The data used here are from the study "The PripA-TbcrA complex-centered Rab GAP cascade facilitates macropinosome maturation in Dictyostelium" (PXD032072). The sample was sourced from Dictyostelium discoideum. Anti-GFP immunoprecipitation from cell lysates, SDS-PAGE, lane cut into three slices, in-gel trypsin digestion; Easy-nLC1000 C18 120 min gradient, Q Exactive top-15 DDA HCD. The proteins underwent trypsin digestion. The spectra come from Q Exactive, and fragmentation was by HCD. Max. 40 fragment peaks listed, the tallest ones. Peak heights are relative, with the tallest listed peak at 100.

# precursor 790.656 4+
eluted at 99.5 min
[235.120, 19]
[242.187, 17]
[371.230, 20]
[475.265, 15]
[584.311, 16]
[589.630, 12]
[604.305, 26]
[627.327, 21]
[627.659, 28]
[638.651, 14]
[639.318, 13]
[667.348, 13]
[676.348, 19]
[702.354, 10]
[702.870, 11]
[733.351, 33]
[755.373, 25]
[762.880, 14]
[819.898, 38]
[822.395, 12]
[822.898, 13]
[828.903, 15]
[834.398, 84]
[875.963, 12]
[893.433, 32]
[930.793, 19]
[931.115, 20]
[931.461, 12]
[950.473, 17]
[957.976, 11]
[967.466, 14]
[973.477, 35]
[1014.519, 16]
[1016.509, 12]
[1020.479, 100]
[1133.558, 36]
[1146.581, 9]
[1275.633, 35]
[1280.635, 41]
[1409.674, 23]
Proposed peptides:
1. IKELESSRPVETFPHEFLWTEEVNSR, fairly confident
Mods: none | Molecular formula: C142H215N37O45 | Calculated mass: 3158.5673 Da | Matched intensity: 61% | Bond coverage: 11 of 25 | Protein match: PH domain-containing protein DDB_G0275795 (DDB_G0275795, Q1ZXL0) | Precursor neutral mass: 3158.595 Da | Residues the ladder does not order: I1-K2, L4-F13, P14-H15, V23-R26
Fragment ions:
1020.479  y8
834.398  y7
1280.635  y10
1133.558  y9
973.477  y24^3
733.351  y6
627.659  b16^3 iso1
604.305  y5
1409.674  y11
627.327  b16^3
371.230  b3
235.120  int. PH
676.348  b17^3
242.187  b2
584.311  b15^3
475.265  y4
822.898  y13^2 iso1
822.395  y13^2
875.963  b15^2